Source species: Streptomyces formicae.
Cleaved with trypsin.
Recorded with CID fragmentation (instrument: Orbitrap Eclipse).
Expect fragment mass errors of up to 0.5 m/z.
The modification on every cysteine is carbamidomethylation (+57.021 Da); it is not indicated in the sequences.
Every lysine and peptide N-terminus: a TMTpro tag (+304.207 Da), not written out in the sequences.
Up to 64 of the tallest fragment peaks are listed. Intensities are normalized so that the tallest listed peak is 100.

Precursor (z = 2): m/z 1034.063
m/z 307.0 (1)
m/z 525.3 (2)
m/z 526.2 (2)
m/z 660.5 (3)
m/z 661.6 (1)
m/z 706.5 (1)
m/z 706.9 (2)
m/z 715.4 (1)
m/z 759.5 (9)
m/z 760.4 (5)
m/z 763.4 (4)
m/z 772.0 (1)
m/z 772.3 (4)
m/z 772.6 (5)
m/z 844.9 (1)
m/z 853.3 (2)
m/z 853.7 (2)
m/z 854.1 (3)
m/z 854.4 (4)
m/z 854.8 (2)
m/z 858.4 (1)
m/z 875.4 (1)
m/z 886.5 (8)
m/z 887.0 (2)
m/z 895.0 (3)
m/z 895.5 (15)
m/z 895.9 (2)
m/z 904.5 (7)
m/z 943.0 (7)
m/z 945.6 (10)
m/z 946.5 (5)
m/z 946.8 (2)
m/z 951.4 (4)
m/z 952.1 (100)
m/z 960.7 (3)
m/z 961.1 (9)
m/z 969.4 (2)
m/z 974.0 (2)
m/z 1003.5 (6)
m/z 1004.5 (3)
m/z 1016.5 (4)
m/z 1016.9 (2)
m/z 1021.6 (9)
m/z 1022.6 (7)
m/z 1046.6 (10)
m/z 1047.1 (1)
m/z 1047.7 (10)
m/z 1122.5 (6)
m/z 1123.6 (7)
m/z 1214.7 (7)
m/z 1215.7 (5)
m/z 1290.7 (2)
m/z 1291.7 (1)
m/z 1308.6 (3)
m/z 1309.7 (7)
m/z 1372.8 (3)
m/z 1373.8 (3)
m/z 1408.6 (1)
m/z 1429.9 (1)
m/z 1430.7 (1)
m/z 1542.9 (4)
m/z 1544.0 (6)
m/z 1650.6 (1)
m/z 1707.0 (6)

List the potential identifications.
LELVGETPAGTGIYTIE
Reliability: 99%
Competing matches: -

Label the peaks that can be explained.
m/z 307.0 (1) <n/a>
m/z 525.3 (2) <y_4>
m/z 526.2 (2) <n/a>
m/z 660.5 (3) <b_3>
m/z 661.6 (1) <b_3 iso1>
m/z 706.5 (1) <n/a>
m/z 706.9 (2) <n/a>
m/z 715.4 (1) <n/a>
m/z 759.5 (9) <b_4>
m/z 760.4 (5) <b_4 iso1>
m/z 763.4 (4) <n/a>
m/z 772.0 (1) <n/a>
m/z 772.3 (4) <n/a>
m/z 772.6 (5) <n/a>
m/z 844.9 (1) <n/a>
m/z 853.3 (2) <y_8>
m/z 853.7 (2) <n/a>
m/z 854.1 (3) <n/a>
m/z 854.4 (4) <n/a>
m/z 854.8 (2) <n/a>
m/z 858.4 (1) <n/a>
m/z 875.4 (1) <n/a>
m/z 886.5 (8) <n/a>
m/z 887.0 (2) <n/a>
m/z 895.0 (3) <n/a>
m/z 895.5 (15) <n/a>
m/z 895.9 (2) <n/a>
m/z 904.5 (7) <n/a>
m/z 943.0 (7) <n/a>
m/z 945.6 (10) <b_6>
m/z 946.5 (5) <b_6 iso1>
m/z 946.8 (2) <n/a>
m/z 951.4 (4) <n/a>
m/z 952.1 (100) <n/a>
m/z 960.7 (3) <n/a>
m/z 961.1 (9) <n/a>
m/z 969.4 (2) <n/a>
m/z 974.0 (2) <n/a>
m/z 1003.5 (6) <y_10-H2O>
m/z 1004.5 (3) <y_10-H2O iso1>
m/z 1016.5 (4) <n/a>
m/z 1016.9 (2) <n/a>
m/z 1021.6 (9) <y_10>
m/z 1022.6 (7) <y_10 iso1>
m/z 1046.6 (10) <b_7>
m/z 1047.1 (1) <n/a>
m/z 1047.7 (10) <n/a>
m/z 1122.5 (6) <y_11>
m/z 1123.6 (7) <n/a>
m/z 1214.7 (7) <b_9>
m/z 1215.7 (5) <b_9 iso1>
m/z 1290.7 (2) <y_13-H2O>
m/z 1291.7 (1) <y_13-H2O iso1>
m/z 1308.6 (3) <y_13>
m/z 1309.7 (7) <n/a>
m/z 1372.8 (3) <b_11>
m/z 1373.8 (3) <b_11 iso1>
m/z 1408.6 (1) <n/a>
m/z 1429.9 (1) <n/a>
m/z 1430.7 (1) <n/a>
m/z 1542.9 (4) <b_13>
m/z 1544.0 (6) <n/a>
m/z 1650.6 (1) <n/a>
m/z 1707.0 (6) <n/a>

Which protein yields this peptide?
Uncharacterized protein (KY5_5610, A0A291QGE9), residues 42 to 58.